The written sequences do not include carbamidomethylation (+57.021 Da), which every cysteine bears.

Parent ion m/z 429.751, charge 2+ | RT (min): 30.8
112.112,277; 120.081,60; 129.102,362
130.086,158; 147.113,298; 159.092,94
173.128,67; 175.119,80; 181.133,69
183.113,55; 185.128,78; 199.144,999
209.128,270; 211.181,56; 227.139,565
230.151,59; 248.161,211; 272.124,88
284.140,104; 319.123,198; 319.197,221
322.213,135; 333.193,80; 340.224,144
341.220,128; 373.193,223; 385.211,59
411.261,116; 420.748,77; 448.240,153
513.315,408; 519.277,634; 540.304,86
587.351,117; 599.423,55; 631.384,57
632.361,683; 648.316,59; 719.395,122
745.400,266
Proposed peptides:
#1 [Delta:H(2)C(2)]-LSLAEATK (0.90)
Share of listed intensity explained: 73%; Stretches of unproven order: none
Fragment assignments:
112.112,277 a(1)+; 120.081,60 none; 129.102,362 y(1)-H2O+
130.086,158 y(1)-NH3+; 147.113,298 y(1)+; 159.092,94 none
173.128,67 none; 175.119,80 none; 181.133,69 none
183.113,55 none; 185.128,78 internal LA; 199.144,999 a(2)+
209.128,270 b(2)-H2O+; 211.181,56 none; 227.139,565 b(2)+
230.151,59 y(2)-H2O+; 248.161,211 y(2)+; 272.124,88 internal AEA
284.140,104 none; 319.123,198 none; 319.197,221 y(3)+
322.213,135 b(3)-H2O+; 333.193,80 none; 340.224,144 b(3)+
341.220,128 none; 373.193,223 none; 385.211,59 internal LAEA
411.261,116 b(4)+; 420.748,77 precursor-H2O++; 448.240,153 y(4)+
513.315,408 none; 519.277,634 y(5)+; 540.304,86 b(5)+
587.351,117 none; 599.423,55 none; 631.384,57 none
632.361,683 y(6)+; 648.316,59 none; 719.395,122 y(7)+
745.400,266 none

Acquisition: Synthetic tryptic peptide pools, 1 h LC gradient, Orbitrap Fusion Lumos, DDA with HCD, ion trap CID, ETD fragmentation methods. Experimental condition: run type: standard; material: synthetic tryptic peptide pool. These are HCD spectra. The sample consists of synthetic peptides.